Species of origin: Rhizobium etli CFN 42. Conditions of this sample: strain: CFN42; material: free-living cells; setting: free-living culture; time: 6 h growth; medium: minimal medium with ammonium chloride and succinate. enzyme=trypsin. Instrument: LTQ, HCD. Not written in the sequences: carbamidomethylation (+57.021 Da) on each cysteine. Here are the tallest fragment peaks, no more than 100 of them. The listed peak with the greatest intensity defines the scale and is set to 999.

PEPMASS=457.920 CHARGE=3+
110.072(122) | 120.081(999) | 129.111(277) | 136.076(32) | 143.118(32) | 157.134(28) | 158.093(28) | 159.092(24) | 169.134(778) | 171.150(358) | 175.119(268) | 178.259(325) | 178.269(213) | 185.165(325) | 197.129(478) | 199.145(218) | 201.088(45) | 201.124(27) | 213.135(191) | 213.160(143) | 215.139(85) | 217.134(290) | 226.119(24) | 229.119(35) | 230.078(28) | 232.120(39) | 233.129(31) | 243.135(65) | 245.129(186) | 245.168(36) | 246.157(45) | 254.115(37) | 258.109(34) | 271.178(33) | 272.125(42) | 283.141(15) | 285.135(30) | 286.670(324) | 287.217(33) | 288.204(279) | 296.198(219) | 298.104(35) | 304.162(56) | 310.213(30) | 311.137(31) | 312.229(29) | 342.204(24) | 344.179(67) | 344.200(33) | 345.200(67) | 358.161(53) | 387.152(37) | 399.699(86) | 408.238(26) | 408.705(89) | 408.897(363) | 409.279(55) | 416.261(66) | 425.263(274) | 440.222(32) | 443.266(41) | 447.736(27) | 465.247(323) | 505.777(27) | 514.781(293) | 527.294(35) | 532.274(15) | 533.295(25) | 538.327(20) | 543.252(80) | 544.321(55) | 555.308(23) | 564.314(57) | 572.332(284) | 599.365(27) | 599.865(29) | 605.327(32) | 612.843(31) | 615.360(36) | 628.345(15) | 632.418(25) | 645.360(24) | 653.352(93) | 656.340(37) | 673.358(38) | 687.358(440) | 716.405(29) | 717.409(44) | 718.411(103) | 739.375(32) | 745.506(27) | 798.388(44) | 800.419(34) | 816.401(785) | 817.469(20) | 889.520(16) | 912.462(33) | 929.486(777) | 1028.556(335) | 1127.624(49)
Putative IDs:
* FPVVLEDFHIR - secure
PTMs: none
Intensity explained: 80%
Backbone bonds with an ion: 10 of 10
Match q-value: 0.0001
Species: Rhizobium etli
Measured neutral mass: 1370.738 Da
Residues whose order the peaks leave open: none
Fragment ions: 175.119 -> y(1); 288.204 -> y(2); 425.263 -> y(3); 213.135 -> y(3)(2+); 572.332 -> y(4); 286.670 -> y(4)(2+); 687.358 -> y(5); 816.401 -> y(6); 408.705 -> y(6)(2+); 929.486 -> y(7); 465.247 -> y(7)(2+); 1028.556 -> y(8); 514.781 -> y(8)(2+); 1127.624 -> y(9); 564.314 -> y(9)(2+); 612.843 -> y(10)(2+); 408.897 -> y(10)(3+); 245.129 -> b(2); 344.200 -> b(3); 443.266 -> b(4); 800.419 -> b(7); 158.093 -> y(1)-NH3; 271.178 -> y(2)-NH3; 408.238 -> y(3)-NH3; 555.308 -> y(4)-NH3; 798.388 -> y(6)-H2O; 399.699 -> y(6)-H2O(2+); 912.462 -> y(7)-NH3; 505.777 -> y(8)-H2O(2+); 217.134 -> a(2); 169.134 -> int(PV-CO); 171.150 -> int(VV-CO); 185.165 -> int(VL-CO); 197.129 -> int(PV); 199.145 -> int(VV); 213.160 -> int(VL); 215.139 -> int(LE-CO); 243.135 -> int(LE); 285.135 -> int(FH); 296.198 -> int(PVV); 312.229 -> int(VVL); 342.204 -> int(VLE); 358.161 -> int(LED); 409.279 -> int(PVVL); 538.327 -> int(PVVLE); 653.352 -> int(PVVLED); 110.072 -> imm(H); 120.081 -> imm(F)